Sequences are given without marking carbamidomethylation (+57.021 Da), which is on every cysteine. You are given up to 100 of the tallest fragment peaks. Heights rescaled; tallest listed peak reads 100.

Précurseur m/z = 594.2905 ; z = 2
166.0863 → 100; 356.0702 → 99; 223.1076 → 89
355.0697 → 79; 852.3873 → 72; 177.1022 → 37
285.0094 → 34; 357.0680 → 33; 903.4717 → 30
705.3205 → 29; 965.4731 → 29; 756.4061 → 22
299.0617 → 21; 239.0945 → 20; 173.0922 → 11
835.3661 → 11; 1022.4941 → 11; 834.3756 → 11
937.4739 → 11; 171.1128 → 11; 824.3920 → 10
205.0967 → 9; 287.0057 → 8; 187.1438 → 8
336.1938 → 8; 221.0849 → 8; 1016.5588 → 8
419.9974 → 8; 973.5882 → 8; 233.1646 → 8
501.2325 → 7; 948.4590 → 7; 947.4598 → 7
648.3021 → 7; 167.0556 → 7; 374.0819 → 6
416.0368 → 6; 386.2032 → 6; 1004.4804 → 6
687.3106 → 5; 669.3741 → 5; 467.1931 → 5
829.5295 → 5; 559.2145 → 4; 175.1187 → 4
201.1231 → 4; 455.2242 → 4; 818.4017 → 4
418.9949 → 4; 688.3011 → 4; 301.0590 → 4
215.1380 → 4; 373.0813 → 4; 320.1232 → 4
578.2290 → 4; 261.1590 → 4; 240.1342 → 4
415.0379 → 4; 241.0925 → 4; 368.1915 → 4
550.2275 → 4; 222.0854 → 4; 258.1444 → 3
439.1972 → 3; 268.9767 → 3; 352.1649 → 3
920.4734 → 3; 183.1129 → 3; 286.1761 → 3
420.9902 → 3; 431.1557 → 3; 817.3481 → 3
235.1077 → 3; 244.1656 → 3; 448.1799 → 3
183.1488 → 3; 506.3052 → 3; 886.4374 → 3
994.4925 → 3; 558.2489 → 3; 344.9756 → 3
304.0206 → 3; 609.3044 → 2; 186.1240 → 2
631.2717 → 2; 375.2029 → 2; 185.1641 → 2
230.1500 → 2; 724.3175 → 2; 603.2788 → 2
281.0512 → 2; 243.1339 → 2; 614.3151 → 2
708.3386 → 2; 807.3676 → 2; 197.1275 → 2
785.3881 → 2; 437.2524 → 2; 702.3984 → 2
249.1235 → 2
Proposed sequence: KEQDFGFLGF
Match confidence: confident, 99%
PTMs: none; Theoretical neutral mass: 1186.5659 Da; Matched intensity: 43%; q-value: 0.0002; Measured neutral mass: 1186.566 Da; Residues whose order the peaks leave open: K1-E2
Fragment matches:
166.09: y1
205.10: y2-H2O
223.11: y2
230.15: a2
240.13: b2-H2O
258.14: b2
320.12: DFG internal
336.19: y3
352.16: FGF internal
368.19: b3-H2O
375.20: GFLG internal
386.20: b3
448.18: QDFG internal
467.19: DFGF internal
501.23: b4
631.27: b5-NH3
648.30: b5
687.31: b6-H2O
705.32: b6
824.39: a7
834.38: b7-H2O
835.37: b7-NH3
852.39: b7
937.47: a8
947.46: b8-H2O
948.46: b8-H2O isotope
965.47: b8
1004.48: b9-H2O
1022.49: b9
Looks chimeric with: TAIFSYLFAR [z=2] - b2 173.09, y1 175.12, b3 286.18, y4 506.31, y5 669.37, y6 756.41, y7 903.47, y8 1016.56

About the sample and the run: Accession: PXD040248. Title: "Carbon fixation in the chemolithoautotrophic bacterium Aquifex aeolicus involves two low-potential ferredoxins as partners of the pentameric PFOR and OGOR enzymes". The sample analysed here came from Aquifex aeolicus. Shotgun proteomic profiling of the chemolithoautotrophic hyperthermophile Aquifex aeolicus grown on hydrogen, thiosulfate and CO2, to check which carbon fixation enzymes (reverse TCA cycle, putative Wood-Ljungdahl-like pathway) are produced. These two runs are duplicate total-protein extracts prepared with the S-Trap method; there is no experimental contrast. Peptides were generated by digestion with trypsin. Spectra from Q Exactive, fragmentation method HCD.